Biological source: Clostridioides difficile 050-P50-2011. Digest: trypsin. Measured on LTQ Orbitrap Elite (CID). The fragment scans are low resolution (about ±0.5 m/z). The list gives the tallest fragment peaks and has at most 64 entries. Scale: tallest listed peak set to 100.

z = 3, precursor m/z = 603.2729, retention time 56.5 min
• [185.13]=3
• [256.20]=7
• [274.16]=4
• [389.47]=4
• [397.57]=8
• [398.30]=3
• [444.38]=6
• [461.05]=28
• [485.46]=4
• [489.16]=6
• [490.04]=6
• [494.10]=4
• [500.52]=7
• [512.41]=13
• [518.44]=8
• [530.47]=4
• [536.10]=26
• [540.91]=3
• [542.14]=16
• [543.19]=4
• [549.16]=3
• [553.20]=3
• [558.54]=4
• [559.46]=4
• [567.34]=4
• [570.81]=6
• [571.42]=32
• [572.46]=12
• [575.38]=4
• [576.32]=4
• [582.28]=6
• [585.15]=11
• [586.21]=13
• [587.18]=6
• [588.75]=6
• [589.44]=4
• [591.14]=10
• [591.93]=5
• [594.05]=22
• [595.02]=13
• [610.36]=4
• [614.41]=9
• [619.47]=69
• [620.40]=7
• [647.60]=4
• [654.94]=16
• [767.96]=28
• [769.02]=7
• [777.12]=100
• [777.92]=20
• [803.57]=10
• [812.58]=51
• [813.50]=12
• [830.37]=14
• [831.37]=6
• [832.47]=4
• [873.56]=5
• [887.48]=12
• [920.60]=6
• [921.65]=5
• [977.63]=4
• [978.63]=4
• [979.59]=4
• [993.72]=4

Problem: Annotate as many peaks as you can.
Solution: [(485.46, "y3"), (614.41, "y4"), (830.37, "y6"), (977.63, "y7"), (570.81, "y8^2+"), (619.47, "y9^2+"), (654.94, "y10^2+"), (777.12, "y12^2+"), (812.58, "y13^2+"), (185.13, "b2"), (256.20, "b3"), (500.52, "b5"), (571.42, "b6"), (767.96, "y12-H2O^2+"), (803.57, "y13-H2O^2+ or a8"), (572.46, "b6 iso1")]

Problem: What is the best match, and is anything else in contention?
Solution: AIAPFAPYM(ox)SEEM(ox)YR
Estimated confidence: 0.99
Alternative assignments: none close

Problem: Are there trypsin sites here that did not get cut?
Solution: None present.

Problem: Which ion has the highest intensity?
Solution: m/z 777.12 = y12^2+; the last 12 residues (PFAPYMSEEMYR), charge 2+.